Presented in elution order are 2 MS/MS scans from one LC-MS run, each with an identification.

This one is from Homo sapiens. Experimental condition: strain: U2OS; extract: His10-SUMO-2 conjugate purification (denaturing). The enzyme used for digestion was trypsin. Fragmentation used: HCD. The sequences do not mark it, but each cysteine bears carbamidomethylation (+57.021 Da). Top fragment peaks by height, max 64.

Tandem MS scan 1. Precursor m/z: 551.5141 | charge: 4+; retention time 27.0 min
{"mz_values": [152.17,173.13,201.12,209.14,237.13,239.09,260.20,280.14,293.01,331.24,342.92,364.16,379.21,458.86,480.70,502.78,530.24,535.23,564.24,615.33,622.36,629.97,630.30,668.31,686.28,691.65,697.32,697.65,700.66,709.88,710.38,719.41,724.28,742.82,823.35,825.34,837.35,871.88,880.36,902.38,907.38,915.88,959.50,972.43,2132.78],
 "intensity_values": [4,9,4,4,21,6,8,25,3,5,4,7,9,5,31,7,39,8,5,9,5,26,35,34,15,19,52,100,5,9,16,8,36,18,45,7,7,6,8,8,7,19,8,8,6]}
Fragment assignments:
| m/z | ion |
|---|---|
| 173.13 | a2 |
| 201.12 | b2 |
| 260.20 | y2 |
| 331.24 | y3 |
| 622.36 | y5 |
| 629.97 | y16^3+ |
| 630.30 | y16^3+ isotope |
| 668.31 | y17^3+ |
| 697.32 | y18^3+ |
| 697.65 | y18^3+ isotope |
| 709.88 | y12^2+ |
| 710.38 | y12^2+ isotope |
| 719.41 | y6 |
| 742.82 | b13^2+ |
| 972.43 | b17^2+ |
Proposed peptide: LSDGCHDRRGDSQPYQALK 0.90
Intensity explained: 47%; Order not shown by the fragments: G4-D7, R8-Q13, Y15-Q16, L18-K19

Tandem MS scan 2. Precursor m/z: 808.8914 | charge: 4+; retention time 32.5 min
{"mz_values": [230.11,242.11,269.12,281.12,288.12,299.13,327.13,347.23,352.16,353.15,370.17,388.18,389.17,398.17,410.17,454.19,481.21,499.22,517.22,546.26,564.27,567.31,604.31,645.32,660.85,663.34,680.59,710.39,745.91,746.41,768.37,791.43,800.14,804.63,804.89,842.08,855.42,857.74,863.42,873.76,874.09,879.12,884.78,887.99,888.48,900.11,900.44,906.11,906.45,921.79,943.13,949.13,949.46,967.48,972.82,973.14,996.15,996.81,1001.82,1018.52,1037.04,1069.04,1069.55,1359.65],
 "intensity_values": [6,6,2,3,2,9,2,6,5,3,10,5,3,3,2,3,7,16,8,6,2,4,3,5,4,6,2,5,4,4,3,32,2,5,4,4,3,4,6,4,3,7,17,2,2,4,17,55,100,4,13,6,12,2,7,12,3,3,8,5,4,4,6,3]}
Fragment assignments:
| m/z | ion |
|---|---|
| 230.11 | b3 |
| 242.11 | int. PGS |
| 288.12 | int. SAE |
| 299.13 | b4-H2O |
| 370.17 | b5-H2O |
| 388.18 | b5 |
| 389.17 | int. TSAE |
| 499.22 | b6-H2O |
| 517.22 | b6 |
| 604.31 | y11^2+ |
| 660.85 | y12^2+ |
| 710.39 | y13^2+ |
| 745.91 | y14^2+ |
| 746.41 | y14^2+ isotope |
| 804.63 | parent-NH3^4+ |
| 804.89 | parent-NH3^4+ isotope |
| 873.76 | y25^3+ |
| 887.99 | y17^2+ |
| 906.11 | y26^3+ |
| 906.45 | y26^3+ isotope |
| 949.13 | y27^3+ |
| 949.46 | y27^3+ isotope |
| 972.82 | y28^3+ |
| 1001.82 | y29^3+ |
| 1018.52 | y19^2+ |
| 1037.04 | y20-CH4SO^2+ |
| 1069.04 | y20^2+ |
| 1069.55 | y20^2+ isotope |
Proposed peptide: GATSAEPGSSNHTNM[Oxidation]GNLAVLSQGNTSSSRRK 0.90
Intensity explained: 60%; Order not shown by the fragments: G1-T3, G8-H12, N14-M15, G16-L18, S22-K32